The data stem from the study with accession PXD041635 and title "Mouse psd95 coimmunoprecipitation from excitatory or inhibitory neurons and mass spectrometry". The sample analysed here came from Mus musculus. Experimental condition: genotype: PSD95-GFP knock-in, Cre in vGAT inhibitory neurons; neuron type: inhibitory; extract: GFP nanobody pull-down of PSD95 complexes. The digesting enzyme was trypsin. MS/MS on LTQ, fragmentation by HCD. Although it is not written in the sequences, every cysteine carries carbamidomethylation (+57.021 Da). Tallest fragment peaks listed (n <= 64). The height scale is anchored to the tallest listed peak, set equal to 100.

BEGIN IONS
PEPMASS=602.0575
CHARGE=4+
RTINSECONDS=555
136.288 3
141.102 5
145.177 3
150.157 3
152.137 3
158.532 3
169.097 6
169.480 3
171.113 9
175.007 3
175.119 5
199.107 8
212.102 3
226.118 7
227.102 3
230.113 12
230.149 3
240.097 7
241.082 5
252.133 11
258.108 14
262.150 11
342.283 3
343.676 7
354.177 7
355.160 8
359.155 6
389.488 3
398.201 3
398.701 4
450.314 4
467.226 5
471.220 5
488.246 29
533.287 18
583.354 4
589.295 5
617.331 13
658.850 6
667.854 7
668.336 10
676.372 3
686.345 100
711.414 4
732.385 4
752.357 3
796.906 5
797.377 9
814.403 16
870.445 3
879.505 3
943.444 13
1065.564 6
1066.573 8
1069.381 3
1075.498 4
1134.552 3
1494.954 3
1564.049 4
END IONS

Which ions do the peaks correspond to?
y(1) +R = 175.119, y(2) +S = 262.150, y(4) +PE = 488.246, y(5) +T = 589.295, y(6) +P = 686.345, y(6)(2+) = 343.676, y(7) +Q = 814.403, y(8) +E = 943.444, b(2) +KT = 230.149, b(5) +KPQ = 583.354, b(6) +Q = 711.414, b(8) +PA = 879.505, b(10) +GE = 1065.564, b(10)(2+) = 533.287, b(12)(2+) +PA = 617.331, b(13)(2+) +T = 667.854, y(4)-17 = 471.220, y(6)-18 = 668.336, y(7)-17 = 797.377, y(7)-18(2+) = 398.701, b(3)-17(2+) = 171.113, b(13)-18(2+) = 658.850, int(PA-28) = 141.102, int(PA) = 169.097, int(PT) = 199.107, int(TQ-18) = 212.102, int(PQ) = 226.118, int(EP) = 227.102, int(TQ) = 230.113, int(QE-18) = 240.097, int(QE) = 258.108, int(PQQ) = 354.177, int(EQP) = 355.160, int(TQE) = 359.155, int(PATQ) = 398.201, b(10)+i = 1066.573

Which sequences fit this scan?
KTKPQQPAGEPATQEQPTPESR
P(correct): 0.99
Could also be: nothing close

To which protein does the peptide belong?
Rabphilin-3A (Rph3a, P47708), residues 171 to 192.

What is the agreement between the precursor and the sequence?
Expected m/z 602.0568; deviation +1.1 ppm.

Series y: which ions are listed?
y1, y2, y4, y5, y6, y7 and y8.